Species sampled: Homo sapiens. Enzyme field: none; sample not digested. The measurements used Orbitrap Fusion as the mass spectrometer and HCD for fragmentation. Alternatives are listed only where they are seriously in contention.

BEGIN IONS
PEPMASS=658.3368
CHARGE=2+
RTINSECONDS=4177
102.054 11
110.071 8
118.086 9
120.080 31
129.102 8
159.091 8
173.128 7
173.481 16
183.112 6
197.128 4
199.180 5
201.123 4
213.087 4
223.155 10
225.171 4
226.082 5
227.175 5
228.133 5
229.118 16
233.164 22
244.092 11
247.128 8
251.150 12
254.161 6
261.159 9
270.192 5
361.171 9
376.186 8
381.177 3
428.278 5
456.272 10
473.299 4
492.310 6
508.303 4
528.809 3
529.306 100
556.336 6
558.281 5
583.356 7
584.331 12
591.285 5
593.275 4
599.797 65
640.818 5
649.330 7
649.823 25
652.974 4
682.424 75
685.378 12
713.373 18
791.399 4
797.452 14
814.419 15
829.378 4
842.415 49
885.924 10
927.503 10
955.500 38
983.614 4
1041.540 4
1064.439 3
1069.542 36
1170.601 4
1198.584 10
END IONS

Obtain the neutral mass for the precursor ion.
The calculation (m/z − 1.00728) × 2 returns 1314.659 Da.

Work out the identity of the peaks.
599.797 [b9++], 842.415 [b6+], 955.500 [b7+], 1069.542 [b8+], 649.823 [p-NH3++], 713.373 [b5+], 229.118 [y2-H2O+], 814.419 [a6+], 584.331 [b4+], 685.378 [a5+], 102.054 [Imm-E], 456.272 [b3+], 1198.584 [b9+], 927.503 [a7+], 118.086 [y1+], 361.171 [y3+], 247.128 [y2+], 159.091 [Imm-W], 649.330 [p-H2O++], 556.336 [a4+], 591.285 [b9-NH3++], 428.278 [a3+], 270.192 [b2+], 1041.540 [a8+]

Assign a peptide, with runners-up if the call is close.
- RLWQEELNEV [99%]

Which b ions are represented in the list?
b2, b3, b4, b5, b6, b7, b8 and b9.

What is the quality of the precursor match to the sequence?
Error +1.7 ppm vs. calculated m/z 658.3357.

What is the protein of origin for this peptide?
ATP-binding cassette sub-family C member 5 (ABCC5, O15440), residues 151 to 160.

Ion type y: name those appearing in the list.
y1, y2 and y3.